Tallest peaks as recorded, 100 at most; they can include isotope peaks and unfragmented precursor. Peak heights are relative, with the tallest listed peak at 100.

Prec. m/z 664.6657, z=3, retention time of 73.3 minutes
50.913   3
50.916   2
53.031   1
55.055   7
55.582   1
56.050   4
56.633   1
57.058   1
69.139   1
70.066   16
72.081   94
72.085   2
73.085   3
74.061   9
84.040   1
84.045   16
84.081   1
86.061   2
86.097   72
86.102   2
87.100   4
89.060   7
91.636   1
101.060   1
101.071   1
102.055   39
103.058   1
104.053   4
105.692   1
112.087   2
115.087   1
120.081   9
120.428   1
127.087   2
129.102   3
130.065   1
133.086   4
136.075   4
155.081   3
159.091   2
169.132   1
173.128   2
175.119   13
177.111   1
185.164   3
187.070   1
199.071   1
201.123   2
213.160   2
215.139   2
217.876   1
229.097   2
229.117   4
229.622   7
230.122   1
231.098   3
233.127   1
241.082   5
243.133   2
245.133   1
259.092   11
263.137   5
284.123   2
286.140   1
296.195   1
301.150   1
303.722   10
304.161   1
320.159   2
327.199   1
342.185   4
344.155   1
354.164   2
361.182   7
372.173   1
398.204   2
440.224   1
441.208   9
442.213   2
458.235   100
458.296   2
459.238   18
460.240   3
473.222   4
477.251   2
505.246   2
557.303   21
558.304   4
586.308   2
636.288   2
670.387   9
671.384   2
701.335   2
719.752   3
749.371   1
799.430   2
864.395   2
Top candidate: YPMLMLDTVEELVPGER
Probability correct: 99%
Not ruled out: -
Modified residues: none
Chemical formula: C88H142N20O28S2
Precursor mass error: +0.4 ppm
Bonds covered: 11 of 16
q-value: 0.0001
Neutral mass: 1990.975 Da
Assignments:
mz,ion
458.235,y4
72.081,Imm-V
86.097,Imm-L/I
102.055,Imm-E
557.303,y5
459.238,y4 M+1
70.066,Imm-P
84.045,Imm-E-H2O
175.119,y1
259.092,int(EE)
74.061,Imm-T
670.387,y6
441.208,y4-NH3
361.182,y3
229.622,y4 2+
241.082,int(EE-H2O)
136.075,Imm-Y
104.053,Imm-M
342.185,int(PML)
87.100,Imm-L/I M+1
558.304,y5 M+1
473.222,int(PMLM)
229.117,int(LD)
460.240,y4 M+2
185.164,int(LV-CO)
73.085,Imm-V M+1
155.081,int(PG)
231.098,int(EE-CO)
636.288,b5
284.123,int(PGE)
354.164,int(EEL-H2O)
201.123,int(TV)
505.246,b4
799.430,y7
586.308,int(PMLML)
477.251,a4
112.087,Imm-R-NH3
215.139,int(EL-CO)
243.133,int(EL)
442.213,y4-NH3 M+1
127.087,int(PG-CO)
213.160,int(LV)
173.128,int(TV-CO)
864.395,b7
701.335,int(PMLMLD)
344.155,y3-NH3
103.058,Imm-E M+1
304.161,y2
233.127,a2
440.224,y4-H2O
372.173,int(EEL)
749.371,b6
245.133,int(ML)
187.070,int(GE)
230.122,y4 2+ M+1

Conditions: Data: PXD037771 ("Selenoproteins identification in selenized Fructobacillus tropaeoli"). Organism(s): Fructobacillus tropaeoli. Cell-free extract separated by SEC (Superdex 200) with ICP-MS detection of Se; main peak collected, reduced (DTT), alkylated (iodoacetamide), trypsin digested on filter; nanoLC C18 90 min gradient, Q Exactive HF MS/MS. Sample conditions: strain: CRL 2034; material: cell-free extract; medium: MRSf; time: 24 h growth; extract: size-exclusion chromatography selenium peak fraction, trypsin digest. Protease: trypsin. Which instrument and fragmentation? Q Exactive HF and HCD.